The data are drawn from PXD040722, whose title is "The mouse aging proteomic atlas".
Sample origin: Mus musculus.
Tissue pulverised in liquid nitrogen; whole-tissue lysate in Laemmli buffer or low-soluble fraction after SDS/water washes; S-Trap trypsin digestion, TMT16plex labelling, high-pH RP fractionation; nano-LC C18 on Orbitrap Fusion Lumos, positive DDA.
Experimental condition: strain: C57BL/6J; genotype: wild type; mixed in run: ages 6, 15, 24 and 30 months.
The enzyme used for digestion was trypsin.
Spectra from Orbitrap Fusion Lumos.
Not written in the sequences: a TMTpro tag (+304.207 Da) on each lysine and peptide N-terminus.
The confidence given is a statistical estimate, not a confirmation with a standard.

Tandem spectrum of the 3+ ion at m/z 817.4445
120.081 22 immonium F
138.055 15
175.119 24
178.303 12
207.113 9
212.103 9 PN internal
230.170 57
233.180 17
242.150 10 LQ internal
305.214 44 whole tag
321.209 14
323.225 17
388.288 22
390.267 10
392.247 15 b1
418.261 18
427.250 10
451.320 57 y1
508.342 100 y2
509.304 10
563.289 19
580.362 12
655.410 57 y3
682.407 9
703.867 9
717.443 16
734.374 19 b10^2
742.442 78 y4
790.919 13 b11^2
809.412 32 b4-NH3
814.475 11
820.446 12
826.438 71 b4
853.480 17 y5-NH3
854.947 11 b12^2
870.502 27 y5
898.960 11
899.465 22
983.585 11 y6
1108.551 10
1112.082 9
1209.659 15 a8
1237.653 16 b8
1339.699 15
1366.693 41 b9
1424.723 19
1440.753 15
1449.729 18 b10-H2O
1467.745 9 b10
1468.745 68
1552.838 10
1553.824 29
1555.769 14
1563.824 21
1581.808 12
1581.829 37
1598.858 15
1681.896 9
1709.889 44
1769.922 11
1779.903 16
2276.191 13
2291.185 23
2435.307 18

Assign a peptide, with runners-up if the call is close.
SYRDPNSIETLQSFGK
Est. probability: 0.99
Next best: none

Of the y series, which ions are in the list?
y1, y2, y3, y4, y5 and y6.

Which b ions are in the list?
b1, b4, b8, b9, b10, b11 and b12.

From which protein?
Presequence protease, mitochondrial (Pitrm1, Q8K411), residues 921 to 936.

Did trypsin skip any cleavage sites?
Missed cleavages: 1; C-terminal to R3.